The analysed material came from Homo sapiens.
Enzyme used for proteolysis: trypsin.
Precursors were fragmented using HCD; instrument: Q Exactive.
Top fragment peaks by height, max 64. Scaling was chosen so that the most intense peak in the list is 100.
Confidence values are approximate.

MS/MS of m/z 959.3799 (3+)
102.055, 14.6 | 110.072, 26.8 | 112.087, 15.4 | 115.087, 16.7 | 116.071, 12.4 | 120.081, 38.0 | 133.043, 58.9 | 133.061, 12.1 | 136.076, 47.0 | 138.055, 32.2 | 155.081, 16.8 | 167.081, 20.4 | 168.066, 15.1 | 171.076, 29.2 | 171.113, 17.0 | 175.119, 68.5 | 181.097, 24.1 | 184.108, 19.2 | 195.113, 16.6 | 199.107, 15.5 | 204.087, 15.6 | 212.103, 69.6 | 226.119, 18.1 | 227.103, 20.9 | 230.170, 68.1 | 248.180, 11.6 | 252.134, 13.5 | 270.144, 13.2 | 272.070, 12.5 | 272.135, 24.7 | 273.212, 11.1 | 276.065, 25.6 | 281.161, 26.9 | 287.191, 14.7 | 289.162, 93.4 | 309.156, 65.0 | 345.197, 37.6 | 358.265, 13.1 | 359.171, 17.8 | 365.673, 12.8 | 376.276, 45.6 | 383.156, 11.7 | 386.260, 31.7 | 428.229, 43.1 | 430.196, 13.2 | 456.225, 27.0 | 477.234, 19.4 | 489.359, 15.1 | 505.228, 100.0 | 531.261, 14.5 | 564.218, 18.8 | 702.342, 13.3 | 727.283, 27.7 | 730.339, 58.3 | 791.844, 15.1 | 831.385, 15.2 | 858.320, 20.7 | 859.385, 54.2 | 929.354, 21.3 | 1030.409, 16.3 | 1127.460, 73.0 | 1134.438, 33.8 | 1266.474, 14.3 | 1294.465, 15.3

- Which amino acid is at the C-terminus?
  R, arginine.

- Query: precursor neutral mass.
  2875.118 Da, which is the difference m/z − 1.00728 multiplied by 3.

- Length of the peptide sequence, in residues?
  21 residues long.

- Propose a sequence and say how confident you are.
  (tmt)-DC(cam)PQEC(cam)DC(cam)PPNFPTAMYC(cam)DNR - fairly confident, 90%

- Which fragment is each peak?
  175.119: y1 | 289.162: y2 | 564.218: y4 | 727.283: y5 | 858.320: y6 | 929.354: y7 | 1030.409: y8 | 1127.460: y9 | 791.844: y13(2+) | 1266.474: y20(2+) | 345.197: b1 | 505.228: b2 | 730.339: b4 | 859.385: b5 | 1134.438: b7 | 1294.465: b8 | 272.135: y2-NH3 | 477.234: a2 | 702.342: a4 | 831.385: a5 | 171.113: int. PT-CO | 181.097: int. PT-H2O | 184.108: int. PN-CO | 195.113: int. PP | 199.107: int. PT | 212.103: int. PN | 226.119: int. PQ | 252.134: int. PTA-H2O | 270.144: int. PTA | 276.065: int. C(cam)D | 309.156: int. PPN | 359.171: int. PNF | 456.225: int. PPNF | 102.055: imm(E) | 112.087: imm(R-NH3) | 120.081: imm(F) | 133.043: imm(C(cam)) | 136.076: imm(Y) | 230.170: whole tag